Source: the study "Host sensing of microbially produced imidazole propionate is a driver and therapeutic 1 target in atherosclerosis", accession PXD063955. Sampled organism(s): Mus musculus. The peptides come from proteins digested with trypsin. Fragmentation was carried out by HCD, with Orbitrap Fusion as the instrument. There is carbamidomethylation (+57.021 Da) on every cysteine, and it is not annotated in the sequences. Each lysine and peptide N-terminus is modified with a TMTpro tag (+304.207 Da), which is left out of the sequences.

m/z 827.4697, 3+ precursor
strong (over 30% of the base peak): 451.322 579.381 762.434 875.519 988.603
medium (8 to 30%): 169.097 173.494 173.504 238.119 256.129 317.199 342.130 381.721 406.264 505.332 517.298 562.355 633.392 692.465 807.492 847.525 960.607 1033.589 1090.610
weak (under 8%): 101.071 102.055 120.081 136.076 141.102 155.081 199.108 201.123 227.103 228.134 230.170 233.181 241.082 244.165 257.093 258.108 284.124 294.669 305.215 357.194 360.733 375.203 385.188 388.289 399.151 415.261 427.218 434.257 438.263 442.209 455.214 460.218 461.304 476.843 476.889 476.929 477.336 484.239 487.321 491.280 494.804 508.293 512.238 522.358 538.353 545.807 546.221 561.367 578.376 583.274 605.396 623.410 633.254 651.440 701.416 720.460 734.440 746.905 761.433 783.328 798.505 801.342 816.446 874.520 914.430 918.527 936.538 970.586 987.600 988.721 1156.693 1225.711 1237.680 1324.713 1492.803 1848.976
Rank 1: TVQELLPASFGPEDLQK [99%]
Elemental formula: C100[13C]14H184N22[15N]4O34; Bond coverage: 15 of 16; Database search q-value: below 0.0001; From protein: Cytidine deaminase (Cda, P56389); Location: 128-144; Neutral mass: 2479.387 Da; Order not fixed by the main ion series: P7-A8
Annotated peaks:
y1+	451.322
y2+	579.381
y3+	692.465
y4+	807.492
y5+	936.538
y6+	1033.589
y6++	517.298
y7+	1090.610
y7++	545.807
y8+	1237.680
y9+	1324.713
y11+	1492.803
y11++	746.905
b1+	406.264
b2+	505.332
b3+	633.392
b4+	762.434
b5+	875.519
b6+	988.603
b8+	1156.693
y2-H2O+	561.367
y2-NH3+	562.355
y5-H2O+	918.527
y6-H2O++	508.293
b2-H2O+	487.321
b6-H2O+	970.586
b9-H2O+	1225.711
a2+	477.336
a3+	605.396
a4+	734.440
a5+	847.525
a6+	960.607
int(PA-CO)	141.102
int(GP)	155.081
int(PA)	169.097
int(PE-CO)	199.108
int(PE)	227.103
int(VQ)	228.134
int(PAS-H2O)	238.119
int(PAS)	256.129
int(QE)	258.108
int(GPE)	284.124
int(PED)	342.130
int(GPED)	399.151
int(PEDL)	455.214
int(PASFG)	460.218
int(PEDLQ)	583.274
imm(Q)	101.071
imm(E)	102.055
imm(F)	120.081
intact tag	305.215